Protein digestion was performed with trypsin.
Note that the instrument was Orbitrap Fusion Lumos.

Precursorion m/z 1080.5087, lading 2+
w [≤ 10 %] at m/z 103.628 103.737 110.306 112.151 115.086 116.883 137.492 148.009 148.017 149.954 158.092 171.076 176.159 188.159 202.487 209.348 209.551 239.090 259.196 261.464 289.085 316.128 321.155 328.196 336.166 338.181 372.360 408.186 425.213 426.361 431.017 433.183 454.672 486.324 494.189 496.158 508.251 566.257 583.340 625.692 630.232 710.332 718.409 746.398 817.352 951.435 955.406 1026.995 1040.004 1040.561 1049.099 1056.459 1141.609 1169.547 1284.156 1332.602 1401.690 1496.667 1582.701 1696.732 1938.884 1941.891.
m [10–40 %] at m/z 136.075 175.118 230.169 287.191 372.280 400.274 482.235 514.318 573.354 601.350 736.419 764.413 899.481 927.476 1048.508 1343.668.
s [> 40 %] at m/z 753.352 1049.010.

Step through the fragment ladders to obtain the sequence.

The precursor's neutral mass is 2159.003 Da, given m/z 1080.5087 and charge 2+.

y ladder, starting at 19.018 for water plus a proton, read from the C-terminus:
y1 175.118: +156.100 = R
y2 338.181: +163.063 = Y
y3 425.213: +87.032 = S
y 817.352: +392.139 = a gap that this step does not resolve
Spacing between the final y ion and MH+: 1342.66 = a gap that this step does not resolve

b-ion ladder, read starting at the N-terminus, from a single proton (1.007):
b1 287.191: +286.184 = G with the terminal +229.16
b2 400.274: +113.083 = L/I
b3 514.318: +114.044 = N
b4 601.350: +87.032 = S
b5 764.413: +163.063 = Y
b6 927.476: +163.063 = Y
b7 1040.561: +113.085 = L/I
b8 1141.609: +101.048 = T
b10 1343.668: +202.059 = a gap (could be A + M, or D + S, in either order)

Combined: [TMT6plex]-GLNSYYLT[202.059 Da][392.139 Da]SYR. These steps give only the mass of each gap. L stands for leucine or isoleucine, which have the same mass.

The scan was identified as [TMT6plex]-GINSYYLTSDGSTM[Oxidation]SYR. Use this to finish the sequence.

Gap 202.059 -> SD (202.059)
Gap 392.139 -> GSTM[Oxidation] (392.137)
Whole peptide: calculated 2159.004 Da, measured 2159.003.

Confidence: very high, 99%
Matched peaks: 136.075 -> imm Y; 158.092 -> y1-NH3+; 175.118 -> y1+; 230.169 -> tag ion; 259.196 -> a1+; 287.191 -> b1+; 321.155 -> y2-NH3+; 338.181 -> y2+; 372.280 -> a2+; 400.274 -> b2+; 408.186 -> y3-NH3+; 425.213 -> y3+; 486.324 -> a3+; 508.251 -> y4-CH4SO+; 514.318 -> b3+; 573.354 -> a4+; 583.340 -> b4-H2O+; 601.350 -> b4+; 736.419 -> a5+; 746.398 -> b5-H2O+; 753.352 -> y7-CH4SO+; 764.413 -> b5+; 817.352 -> y7+; 899.481 -> a6+; 927.476 -> b6+; 955.406 -> y9-CH4SO+; 1040.561 -> b7+; 1048.508 -> precursor-CH4SO++; 1056.459 -> y10-CH4SO+; 1141.609 -> b8+; 1169.547 -> y11-CH4SO+; 1332.602 -> y12-CH4SO+; 1343.668 -> b10+; 1582.701 -> y14-CH4SO+; 1696.732 -> y15-CH4SO+